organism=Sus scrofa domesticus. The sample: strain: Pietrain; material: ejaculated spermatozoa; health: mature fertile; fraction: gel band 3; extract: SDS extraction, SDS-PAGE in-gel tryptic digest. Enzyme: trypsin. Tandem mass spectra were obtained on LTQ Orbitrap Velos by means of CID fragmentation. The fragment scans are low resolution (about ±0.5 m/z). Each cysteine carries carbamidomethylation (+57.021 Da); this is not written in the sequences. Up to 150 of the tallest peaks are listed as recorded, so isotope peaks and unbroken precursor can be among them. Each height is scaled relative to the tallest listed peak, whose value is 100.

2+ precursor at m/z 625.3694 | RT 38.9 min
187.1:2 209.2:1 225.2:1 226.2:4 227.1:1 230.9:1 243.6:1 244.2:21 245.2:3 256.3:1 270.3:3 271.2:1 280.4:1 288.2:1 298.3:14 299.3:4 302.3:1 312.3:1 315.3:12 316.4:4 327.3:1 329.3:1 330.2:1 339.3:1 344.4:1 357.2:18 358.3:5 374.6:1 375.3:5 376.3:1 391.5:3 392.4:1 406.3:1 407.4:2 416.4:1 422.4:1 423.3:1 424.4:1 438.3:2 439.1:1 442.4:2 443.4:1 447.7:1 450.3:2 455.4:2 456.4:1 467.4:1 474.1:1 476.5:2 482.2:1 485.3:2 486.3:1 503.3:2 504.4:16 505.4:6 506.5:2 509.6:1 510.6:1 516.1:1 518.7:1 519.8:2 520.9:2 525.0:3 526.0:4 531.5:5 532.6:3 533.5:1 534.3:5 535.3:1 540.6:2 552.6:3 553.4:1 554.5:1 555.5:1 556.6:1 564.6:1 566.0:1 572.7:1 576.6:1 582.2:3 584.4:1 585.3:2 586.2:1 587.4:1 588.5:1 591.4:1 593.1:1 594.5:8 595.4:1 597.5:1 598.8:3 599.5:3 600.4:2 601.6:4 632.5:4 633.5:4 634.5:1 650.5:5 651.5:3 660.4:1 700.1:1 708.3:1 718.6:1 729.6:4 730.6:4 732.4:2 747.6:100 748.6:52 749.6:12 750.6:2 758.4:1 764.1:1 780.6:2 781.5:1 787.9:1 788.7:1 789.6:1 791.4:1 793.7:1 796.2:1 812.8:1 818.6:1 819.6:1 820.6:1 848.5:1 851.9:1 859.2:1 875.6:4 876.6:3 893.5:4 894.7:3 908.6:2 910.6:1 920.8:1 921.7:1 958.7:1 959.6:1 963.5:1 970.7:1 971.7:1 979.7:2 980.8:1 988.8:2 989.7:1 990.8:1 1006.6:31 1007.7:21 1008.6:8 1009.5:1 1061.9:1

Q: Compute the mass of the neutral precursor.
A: Multiplying (m/z − 1.00728) by 2 gives a neutral mass of 1248.724 Da.

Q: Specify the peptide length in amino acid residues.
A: 11 residues in total.

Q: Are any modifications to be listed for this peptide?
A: None.

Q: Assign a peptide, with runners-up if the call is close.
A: STWKPPPVIPK (prob. 0.99)

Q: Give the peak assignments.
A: 244.2 y2 | 650.5 y6 | 747.6 y7 | 531.5 y9++ | 375.3 b3 | 893.5 b8 | 1006.6 b9 | 226.2 y2-H2O | 632.5 y6-H2O | 729.6 y7-H2O | 988.8 b9-H2O | 357.2 b3-H2O or y3 | 376.3 b3 M+1 | 748.6 y7 M+1 | 989.7 b9-H2O M+1 | 1007.7 b9 M+1